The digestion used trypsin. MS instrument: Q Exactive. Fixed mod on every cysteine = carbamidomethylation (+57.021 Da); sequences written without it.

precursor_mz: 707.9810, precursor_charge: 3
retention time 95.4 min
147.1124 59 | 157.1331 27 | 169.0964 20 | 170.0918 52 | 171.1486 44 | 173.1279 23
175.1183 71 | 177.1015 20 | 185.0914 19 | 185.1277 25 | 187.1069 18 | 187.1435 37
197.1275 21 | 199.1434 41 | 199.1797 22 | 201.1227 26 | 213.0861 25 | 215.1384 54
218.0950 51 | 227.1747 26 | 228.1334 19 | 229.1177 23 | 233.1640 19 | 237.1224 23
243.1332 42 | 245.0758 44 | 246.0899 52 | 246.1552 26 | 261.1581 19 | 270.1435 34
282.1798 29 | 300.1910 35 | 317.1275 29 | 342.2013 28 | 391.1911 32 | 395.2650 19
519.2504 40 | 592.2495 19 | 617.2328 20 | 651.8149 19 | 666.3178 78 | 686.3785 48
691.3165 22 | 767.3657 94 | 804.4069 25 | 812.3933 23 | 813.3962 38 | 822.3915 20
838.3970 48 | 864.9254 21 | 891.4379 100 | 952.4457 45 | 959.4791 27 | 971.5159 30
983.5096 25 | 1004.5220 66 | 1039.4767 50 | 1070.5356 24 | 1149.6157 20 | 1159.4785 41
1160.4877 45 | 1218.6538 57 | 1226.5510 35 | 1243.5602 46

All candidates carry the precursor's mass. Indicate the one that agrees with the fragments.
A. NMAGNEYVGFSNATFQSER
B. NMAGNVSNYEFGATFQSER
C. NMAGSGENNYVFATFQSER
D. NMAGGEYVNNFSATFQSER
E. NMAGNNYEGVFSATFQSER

A, NMAGNEYVGFSNATFQSER. Counting the matched b and y ions gives 12 for A, 8 for B, 8 for C, 8 for D and 8 for E.

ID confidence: firm, 99%
Identified fragments: 175.1183 = y1, 218.0950 = a2, 246.0899 = b2, 317.1275 = b3, 391.1911 = y3, 519.2504 = y4, 617.2328 = b6, 666.3178 = y5, 767.3657 = y6, 838.3970 = y7, 952.4457 = y8, 1039.4767 = y9, 1243.5602 = y11